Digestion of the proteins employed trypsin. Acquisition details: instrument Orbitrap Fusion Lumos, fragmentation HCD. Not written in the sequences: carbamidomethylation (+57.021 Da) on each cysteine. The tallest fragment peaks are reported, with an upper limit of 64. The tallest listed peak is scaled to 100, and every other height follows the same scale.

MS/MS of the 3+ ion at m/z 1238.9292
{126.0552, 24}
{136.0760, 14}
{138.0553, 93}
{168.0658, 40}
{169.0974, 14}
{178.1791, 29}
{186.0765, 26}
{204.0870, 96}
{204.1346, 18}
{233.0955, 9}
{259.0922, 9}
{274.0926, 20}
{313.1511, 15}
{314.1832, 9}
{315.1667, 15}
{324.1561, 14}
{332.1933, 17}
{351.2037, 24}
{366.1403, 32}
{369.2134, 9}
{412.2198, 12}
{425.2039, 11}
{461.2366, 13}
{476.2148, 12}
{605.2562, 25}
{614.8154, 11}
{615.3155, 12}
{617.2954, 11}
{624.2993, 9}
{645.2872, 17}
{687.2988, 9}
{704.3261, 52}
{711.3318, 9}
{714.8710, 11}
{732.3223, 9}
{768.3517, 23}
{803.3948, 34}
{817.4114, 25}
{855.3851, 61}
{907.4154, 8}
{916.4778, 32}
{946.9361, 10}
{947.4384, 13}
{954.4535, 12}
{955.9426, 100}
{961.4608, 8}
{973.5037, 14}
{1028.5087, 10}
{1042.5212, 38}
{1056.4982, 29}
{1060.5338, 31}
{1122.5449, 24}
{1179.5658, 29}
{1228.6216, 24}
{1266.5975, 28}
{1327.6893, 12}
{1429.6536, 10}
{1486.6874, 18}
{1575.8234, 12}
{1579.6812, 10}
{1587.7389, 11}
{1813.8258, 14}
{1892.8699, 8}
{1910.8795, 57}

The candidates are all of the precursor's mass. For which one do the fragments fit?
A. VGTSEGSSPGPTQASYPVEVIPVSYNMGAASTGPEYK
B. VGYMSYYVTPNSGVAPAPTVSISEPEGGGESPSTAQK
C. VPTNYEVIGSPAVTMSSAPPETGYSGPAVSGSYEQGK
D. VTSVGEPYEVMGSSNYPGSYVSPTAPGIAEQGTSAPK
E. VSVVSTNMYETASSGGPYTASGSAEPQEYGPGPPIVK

C - VPTNYEVIGSPAVTMSSAPPETGYSGPAVSGSYEQGK.

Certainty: 0.99
Fragment matches: 204.1346: y2; 332.1933: y3; 461.2366: y4; 624.2993: y5; 711.3318: y6; 768.3517: y7; 855.3851: y8; 954.4535: y9; 1122.5449: y11; 1179.5658: y12; 1266.5975: y13; 1429.6536: y14; 1486.6874: y15; 1587.7389: y16; 1813.8258: y18; 907.4154: y18^2; 1910.8795: y19; 955.9426: y19^2; 412.2198: b4; 704.3261: b6; 803.3948: b7; 916.4778: b8; 973.5037: b9; 1060.5338: b10; 1228.6216: b12; 1327.6893: b13; 314.1832: y3-H2O; 315.1667: y3-NH3; 1892.8699: y19-H2O; 946.9361: y19-H2O^2; 947.4384: y19-NH3^2; 687.2988: b6-NH3; 1042.5212: b10-H2O; 169.0974: internal PA; 233.0955: internal TM; 313.1511: internal PTN; 324.1561: internal PPE; 369.2134: internal PAVT; 425.2039: internal PPET; 476.2148: internal PTNY; 605.2562: internal PTNYE; 645.2872: internal PPETGY; 136.0760: Y immonium